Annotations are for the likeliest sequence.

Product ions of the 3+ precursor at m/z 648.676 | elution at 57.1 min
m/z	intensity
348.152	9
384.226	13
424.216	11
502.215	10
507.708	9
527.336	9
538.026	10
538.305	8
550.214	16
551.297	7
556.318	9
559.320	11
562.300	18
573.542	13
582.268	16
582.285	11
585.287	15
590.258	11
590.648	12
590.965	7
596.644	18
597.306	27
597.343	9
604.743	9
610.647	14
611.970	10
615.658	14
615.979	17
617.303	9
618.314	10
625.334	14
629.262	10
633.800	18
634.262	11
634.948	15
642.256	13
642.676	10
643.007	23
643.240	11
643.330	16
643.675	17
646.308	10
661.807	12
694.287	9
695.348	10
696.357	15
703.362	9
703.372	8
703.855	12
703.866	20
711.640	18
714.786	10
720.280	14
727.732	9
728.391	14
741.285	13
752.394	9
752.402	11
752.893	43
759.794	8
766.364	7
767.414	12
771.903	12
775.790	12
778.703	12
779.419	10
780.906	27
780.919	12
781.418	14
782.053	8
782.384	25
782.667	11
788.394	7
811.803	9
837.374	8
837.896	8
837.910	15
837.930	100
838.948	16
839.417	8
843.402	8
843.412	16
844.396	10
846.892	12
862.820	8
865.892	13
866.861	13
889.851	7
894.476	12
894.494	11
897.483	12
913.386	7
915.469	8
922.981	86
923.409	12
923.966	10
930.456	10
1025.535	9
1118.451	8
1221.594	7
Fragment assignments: 384.226: b(4), 424.216: b(5)-NH3, 615.658: y(18)^3, 625.334: b(13)^2, 642.676: parent-H2O^3, 643.007: parent-NH3^3, 646.308: y(12)^2, 695.348: y(6), 752.394: y(14)^2, 771.903: y(15)-H2O^2, 780.906: y(15)^2, 782.384: y(7), 837.930: y(16)^2, 894.476: y(17)^2, 922.981: y(18)^2
Peptide matches:
1) VGLNGVIAHGMLSFGMVNK: strong, 90%
Modified residues: none | Formula: C86H142N24O23S2 | Measured neutral mass: 1943.006 Da | Residues the ladder does not order: V6-I7, A8-L12, F14-K19

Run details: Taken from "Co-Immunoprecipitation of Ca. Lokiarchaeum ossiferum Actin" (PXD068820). The sample material stems from Candidatus Lokiarchaeum ossiferum. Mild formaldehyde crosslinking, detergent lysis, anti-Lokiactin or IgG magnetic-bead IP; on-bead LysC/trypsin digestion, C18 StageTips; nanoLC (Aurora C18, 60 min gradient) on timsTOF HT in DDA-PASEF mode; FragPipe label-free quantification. Peptides were generated by digestion with trypsin. Instrument: timsTOF HT.